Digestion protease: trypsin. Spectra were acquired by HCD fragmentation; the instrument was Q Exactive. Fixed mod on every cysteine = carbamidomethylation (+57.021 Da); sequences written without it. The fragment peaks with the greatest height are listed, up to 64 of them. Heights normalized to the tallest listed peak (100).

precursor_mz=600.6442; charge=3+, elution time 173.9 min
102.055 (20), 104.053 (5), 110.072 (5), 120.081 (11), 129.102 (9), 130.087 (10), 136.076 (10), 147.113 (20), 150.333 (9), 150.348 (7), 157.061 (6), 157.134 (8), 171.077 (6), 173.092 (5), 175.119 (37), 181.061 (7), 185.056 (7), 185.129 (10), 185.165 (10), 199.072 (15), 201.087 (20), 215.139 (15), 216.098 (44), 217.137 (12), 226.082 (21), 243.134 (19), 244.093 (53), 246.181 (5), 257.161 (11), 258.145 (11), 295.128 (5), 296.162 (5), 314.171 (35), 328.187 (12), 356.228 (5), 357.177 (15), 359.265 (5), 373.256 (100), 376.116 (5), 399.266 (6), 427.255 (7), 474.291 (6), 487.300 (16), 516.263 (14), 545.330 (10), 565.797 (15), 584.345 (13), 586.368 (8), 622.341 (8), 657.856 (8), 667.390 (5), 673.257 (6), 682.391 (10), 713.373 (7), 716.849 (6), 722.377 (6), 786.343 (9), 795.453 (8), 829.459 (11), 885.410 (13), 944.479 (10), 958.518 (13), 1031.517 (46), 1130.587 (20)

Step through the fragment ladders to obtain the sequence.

The precursor's neutral mass is 1798.911 Da, given m/z 600.6442 and charge 3+.

Here is the y series, read from the C-terminus and starting from water plus a proton (19.018):
y1 147.113: +128.095 = K
y2 246.181: +99.068 = V
y3 359.265: +113.084 = L/I
y4 474.291: +115.026 = D
y5 545.330: +71.039 = A
y6 682.391: +137.061 = H
y7 829.459: +147.068 = F
y8 944.479: +115.020 = D
y9 1031.517: +87.038 = S
y10 1130.587: +99.070 = V
Taking the last y ion from MH+ leaves 669.33 = a gap, left open

Start at 1.007 (a proton) and follow the b series from the N-terminus:
b2 244.093: +243.086 = perhaps D + Q, or E + N, or G + W (order unknown)
b3 357.177: +113.084 = L/I

Given the precursor mass, the b ion at 357.177 and the y ion at 1130.587 break bonds that are 313.16 apart: a gap, left open

These steps get as far as [243.086 Da]L[313.16 Da]VSDFHADLVK, leaving the gaps open. Leu and Ile weigh the same, so both are written L.

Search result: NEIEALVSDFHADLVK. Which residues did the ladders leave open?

NE accounts for the 243.086 gap (calc. 243.086).
EAL accounts for the 313.16 gap (calc. 313.164).
Calculated mass 1798.910 Da; observed 1798.911 Da.

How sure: 0.99
Ions assigned:
- 147.113: y1+
- 246.181: y2+
- 359.265: y3+
- 474.291: y4+
- 545.330: y5+
- 682.391: y6+
- 829.459: y7+
- 944.479: y8+
- 1031.517: y9+
- 516.263: y9++
- 1130.587: y10+
- 565.797: y10++
- 622.341: y11++
- 657.856: y12++
- 722.377: y13++
- 244.093: b2+
- 357.177: b3+
- 129.102: y1-H2O+
- 130.087: y1-NH3+
- 713.373: y13-H2O++
- 226.082: b2-H2O+
- 216.098: a2+
- 157.134: internal AL-CO
- 173.092: internal EA-CO
- 185.129: internal AL
- 201.087: internal EA
- 215.139: internal EI-CO
- 243.134: internal EI
- 296.162: internal IEA-H2O
- 314.171: internal IEA
- 328.187: internal DLV
- 427.255: internal IEAL
- 102.055: immonium E
- 110.072: immonium H
- 120.081: immonium F
Further peaks fit a co-eluting peptide: SGLLMEDVYQELHLR (3+), giving y1+ 175.119, b3+ 258.145, y5+ 667.390, y6+ 795.453, y7+ 958.518